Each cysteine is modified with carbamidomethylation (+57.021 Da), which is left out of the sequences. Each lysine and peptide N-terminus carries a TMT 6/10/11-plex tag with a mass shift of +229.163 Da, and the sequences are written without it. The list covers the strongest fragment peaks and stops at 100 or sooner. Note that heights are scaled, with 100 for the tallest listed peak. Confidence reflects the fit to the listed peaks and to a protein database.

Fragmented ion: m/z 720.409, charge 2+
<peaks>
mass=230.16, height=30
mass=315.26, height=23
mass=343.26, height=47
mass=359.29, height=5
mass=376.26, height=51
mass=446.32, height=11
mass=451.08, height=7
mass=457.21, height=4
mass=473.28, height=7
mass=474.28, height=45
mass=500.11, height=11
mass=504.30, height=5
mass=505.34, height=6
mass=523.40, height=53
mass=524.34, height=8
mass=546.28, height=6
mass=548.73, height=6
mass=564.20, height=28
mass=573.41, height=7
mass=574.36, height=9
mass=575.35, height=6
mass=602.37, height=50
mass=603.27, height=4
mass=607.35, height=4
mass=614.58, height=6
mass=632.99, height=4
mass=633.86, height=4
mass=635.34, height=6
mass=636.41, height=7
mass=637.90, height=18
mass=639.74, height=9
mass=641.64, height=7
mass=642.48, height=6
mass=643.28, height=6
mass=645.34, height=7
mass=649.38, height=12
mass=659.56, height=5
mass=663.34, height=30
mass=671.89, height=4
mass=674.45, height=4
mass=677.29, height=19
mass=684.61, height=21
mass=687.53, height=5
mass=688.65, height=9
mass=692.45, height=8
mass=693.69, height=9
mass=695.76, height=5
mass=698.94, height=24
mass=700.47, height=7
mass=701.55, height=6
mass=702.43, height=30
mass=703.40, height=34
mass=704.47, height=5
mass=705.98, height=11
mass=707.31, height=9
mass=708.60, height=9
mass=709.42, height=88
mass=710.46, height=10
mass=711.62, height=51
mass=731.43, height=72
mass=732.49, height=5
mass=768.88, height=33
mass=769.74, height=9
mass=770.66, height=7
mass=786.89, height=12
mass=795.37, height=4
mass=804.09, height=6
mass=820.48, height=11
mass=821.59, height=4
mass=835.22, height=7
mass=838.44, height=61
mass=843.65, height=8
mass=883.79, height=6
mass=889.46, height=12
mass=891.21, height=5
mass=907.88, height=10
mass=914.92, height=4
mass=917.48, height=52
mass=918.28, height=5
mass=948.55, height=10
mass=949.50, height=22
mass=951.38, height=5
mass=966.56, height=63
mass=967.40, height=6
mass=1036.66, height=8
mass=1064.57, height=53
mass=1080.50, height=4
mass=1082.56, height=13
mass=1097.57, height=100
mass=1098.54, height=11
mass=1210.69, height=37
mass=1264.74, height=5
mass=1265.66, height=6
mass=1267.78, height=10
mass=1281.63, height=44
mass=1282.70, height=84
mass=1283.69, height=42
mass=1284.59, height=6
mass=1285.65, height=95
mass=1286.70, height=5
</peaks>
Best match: LMQEWFK
P(correct): 0.99
Formula: C63[13C]8H108N12[15N]2O15S
Intensity explained: 51%
Bonds covered: 6 of 6
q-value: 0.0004
Source protein: [F-actin]-monooxygenase MICAL3 (MICAL3, Q7RTP6)
Taxon: Homo sapiens
Neutral mass: 1438.803 Da
Order not shown by the fragments: none
Matched peaks:
mz,ion
315.26,a1
343.26,b1
359.29,y1-NH3
376.26,y1
446.32,a2
474.28,b2
505.34,y2-H2O
523.40,y2
524.34,y2 M+1
574.36,a3
602.37,b3
603.27,b3 M+1
692.45,y3-NH3
709.42,y3
710.46,y3 M+1
711.62,precursor-H2O^2
731.43,b4
732.49,b4 M+1
820.48,y4-H2O
821.59,y4-H2O M+1
838.44,y4
889.46,a5
917.48,b5
948.55,y5-H2O
949.50,y5-NH3
966.56,y5
967.40,y5 M+1
1064.57,b6
1080.50,y6-NH3
1097.57,y6
1098.54,y6 M+1

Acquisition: Sample from Homo sapiens. Sample details: fraction: 5. Enzyme: trypsin. Fragmentation: CID; instrument: Orbitrap Fusion Lumos. MS2 resolution: low (0.5 m/z tolerance).